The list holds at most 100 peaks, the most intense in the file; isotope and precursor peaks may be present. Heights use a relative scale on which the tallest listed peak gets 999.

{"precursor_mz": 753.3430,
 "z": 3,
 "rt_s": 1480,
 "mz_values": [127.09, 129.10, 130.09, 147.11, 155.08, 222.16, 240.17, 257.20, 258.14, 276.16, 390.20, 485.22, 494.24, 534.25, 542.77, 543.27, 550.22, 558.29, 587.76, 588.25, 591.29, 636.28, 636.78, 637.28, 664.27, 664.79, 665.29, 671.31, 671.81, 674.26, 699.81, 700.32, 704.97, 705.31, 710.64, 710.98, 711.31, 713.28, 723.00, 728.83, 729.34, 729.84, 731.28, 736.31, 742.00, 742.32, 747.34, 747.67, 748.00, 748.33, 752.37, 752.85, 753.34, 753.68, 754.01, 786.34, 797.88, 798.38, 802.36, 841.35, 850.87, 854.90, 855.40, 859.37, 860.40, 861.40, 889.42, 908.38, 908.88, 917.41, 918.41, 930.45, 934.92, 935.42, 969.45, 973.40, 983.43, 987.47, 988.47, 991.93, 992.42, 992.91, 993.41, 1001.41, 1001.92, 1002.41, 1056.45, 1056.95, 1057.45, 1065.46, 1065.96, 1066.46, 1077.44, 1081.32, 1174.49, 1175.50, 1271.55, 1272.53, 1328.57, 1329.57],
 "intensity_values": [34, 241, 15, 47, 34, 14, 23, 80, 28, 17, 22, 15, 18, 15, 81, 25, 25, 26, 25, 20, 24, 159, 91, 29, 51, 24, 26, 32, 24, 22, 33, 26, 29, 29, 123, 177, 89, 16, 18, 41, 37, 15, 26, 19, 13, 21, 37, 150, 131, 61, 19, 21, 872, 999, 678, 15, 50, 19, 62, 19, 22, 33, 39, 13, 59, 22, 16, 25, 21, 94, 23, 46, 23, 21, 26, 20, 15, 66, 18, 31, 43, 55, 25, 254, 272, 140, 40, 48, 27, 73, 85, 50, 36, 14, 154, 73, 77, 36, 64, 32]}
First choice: KKGEDEDKGPPC(cam)GPVNC(cam)NEK
Est. probability: 99%
PTMs: carbamidomethylation on C12 and carbamidomethylation on C17 | Theoretical neutral mass: 2257.0103 Da | Matched intensity: 95% | Backbone bonds with an ion: 17 of 19 | Protein: Proteasome activator complex subunit 1 (PSME1, Q06323) | Residues: 90-109 | Taxon: Homo sapiens | Observed mass: 2257.007 Da | Order taken from the database: G3-E4, P14-V15
Peak annotations:
| m/z | ion |
|---|---|
| 753.68 | prec+++ iso1 |
| 753.34 | prec+++ |
| 754.01 | prec+++ iso2 |
| 1001.92 | y18++ iso1 |
| 1001.41 | y18++ |
| 129.10 | b2++ |
| 710.98 | y19+++ iso1 |
| 636.28 | y11++ |
| 1174.49 | y10+ |
| 747.67 | prec-NH3+++ |
| 1002.41 | y18++ iso2 |
| 748.00 | prec-NH3+++ iso1 |
| 710.64 | y19+++ |
| 917.41 | y8+ |
| 636.78 | y11++ iso1 |
| 711.31 | y19+++ iso2 |
| 1065.96 | y19++ iso1 |
| 542.77 | b10++ |
| 257.20 | b2+ |
| 1271.55 | y11+ |
| 1175.50 | y10+ iso1 |
| 1065.46 | y19++ |
| 987.47 | b9+ |
| 1328.57 | y12+ |
| 802.36 | b7+ |
| 748.33 | prec-NH3+++ iso2 |
| 860.40 | y7+ |
| 992.91 | y18-NH3++ |
| 664.27 | y5+ |
| 1066.46 | y19++ iso2 |
| 797.88 | b15++ |
| 1056.95 | b19++ iso1 |
| 147.11 | y1+ |
| 930.45 | b8+ |
| 992.42 | y18-H2O++ |
| 728.83 | y13++ |
| 1056.45 | b19++ |
| 855.40 | b16++ iso1 |
| 729.34 | y13++ iso1 |
| 747.34 | prec-H2O+++ |
| 1077.44 | y9+ |
| 155.08 | GP internal |
| 127.09 | GP-CO internal |
| 699.81 | b13++ |
| 854.90 | b16++ |
| 1329.57 | y12+ iso1 |
| 671.31 | b12++ |
| 991.93 | b18++ |
| 637.28 | y11++ iso2 |
| 258.14 | y2-H2O+ |
| 1057.45 | b19++ iso2 |
| 665.29 | y12++ iso1 |
| 558.29 | b5+ |
| 700.32 | b13++ iso1 |
| 969.45 | b9-H2O+ |
| 550.22 | y4+ |
| 543.27 | b10++ iso1 |
| 908.38 | y16++ |
| 587.76 | y10++ |
| 993.41 | y18-NH3++ iso1 |
| 591.29 | b11++ |
| 671.81 | b12++ iso1 |
| 664.79 | y12++ |
| 240.17 | b2-NH3+ |
| 934.92 | b17++ |
| 918.41 | y8+ iso1 |
| 850.87 | y15++ |
| 861.40 | y7+ iso1 |
| 390.20 | y3+ |
| 935.42 | b17++ iso1 |
| 908.88 | y16++ iso1 |
| 588.25 | y10++ iso1 |
| 798.38 | b15++ iso1 |
| 494.24 | b9++ |
| 988.47 | b9+ iso1 |
| 276.16 | y2+ |
| 130.09 | y1-NH3+ |
| 786.34 | y14++ |
| 729.84 | y13++ iso2 |
| 534.25 | b10-NH3++ |
| 983.43 | b18-NH3++ |

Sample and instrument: In terms of species, the sample is from Homo sapiens. Protein cleavage by trypsin. Fragmented by HCD.